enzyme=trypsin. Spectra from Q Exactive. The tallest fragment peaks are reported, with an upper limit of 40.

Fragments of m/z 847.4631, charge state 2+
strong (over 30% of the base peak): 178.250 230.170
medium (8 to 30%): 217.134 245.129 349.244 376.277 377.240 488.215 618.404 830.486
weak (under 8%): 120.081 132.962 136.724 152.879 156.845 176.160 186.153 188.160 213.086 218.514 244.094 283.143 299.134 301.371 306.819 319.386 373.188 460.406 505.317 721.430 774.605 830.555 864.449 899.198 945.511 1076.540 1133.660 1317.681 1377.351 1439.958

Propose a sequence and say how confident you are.
* (tmt)-FPFQDPDLEK(tmt) - 99%

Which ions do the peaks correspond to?
Imm-F	120.081
cleaved tag	230.170
a1	349.244
int(PFQ)	373.188
y1	376.277
b1	377.240
int(PFQD)	488.215
y2	505.317
y3	618.404
y5	830.486
b5	864.449
y6	945.511
y9	1317.681

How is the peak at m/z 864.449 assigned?
You are looking at b5 at m/z 864.449, which corresponds to the first 5 residues (FPFQD), charge 1+.

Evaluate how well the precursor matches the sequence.
Computed m/z 847.4637, giving -0.7 ppm error.

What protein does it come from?
Exocyst complex component 6 (EXOC6, Q8TAG9), residues 463 to 472.